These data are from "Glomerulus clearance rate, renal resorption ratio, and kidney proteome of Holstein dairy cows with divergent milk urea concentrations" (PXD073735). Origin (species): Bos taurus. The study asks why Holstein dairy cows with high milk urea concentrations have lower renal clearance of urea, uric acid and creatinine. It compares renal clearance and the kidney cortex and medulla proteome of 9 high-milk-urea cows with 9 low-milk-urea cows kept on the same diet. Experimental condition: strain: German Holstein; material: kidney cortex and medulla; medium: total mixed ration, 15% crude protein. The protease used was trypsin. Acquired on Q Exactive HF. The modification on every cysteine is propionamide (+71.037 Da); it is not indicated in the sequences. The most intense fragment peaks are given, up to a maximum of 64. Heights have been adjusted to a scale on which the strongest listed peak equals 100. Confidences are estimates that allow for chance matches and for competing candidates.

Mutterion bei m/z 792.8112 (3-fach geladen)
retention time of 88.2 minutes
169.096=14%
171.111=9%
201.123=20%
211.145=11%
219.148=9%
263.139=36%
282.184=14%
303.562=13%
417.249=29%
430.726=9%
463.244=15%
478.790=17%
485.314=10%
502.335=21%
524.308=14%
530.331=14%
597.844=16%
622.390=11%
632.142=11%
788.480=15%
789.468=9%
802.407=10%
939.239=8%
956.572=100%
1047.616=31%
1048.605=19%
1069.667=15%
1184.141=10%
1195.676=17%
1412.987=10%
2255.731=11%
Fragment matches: 211.145 is b(2), 463.244 is y(4), 478.790 is y(9)^2+, 622.390 is b(6), 788.480 is y(7), 956.572 is y(9), 1047.616 is b(10), 1069.667 is y(10)
Possible identities: {"LPLVQAPSLQFLIPALVLTSQK": "90%"}
Modified residues: none | Theoretical neutral mass: 2375.4192 Da | Precursor error: -3.1 ppm | Explained intensity: 40% | Backbone bonds with an ion: 7 of 21 | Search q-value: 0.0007 | Observed mass: 2375.412 Da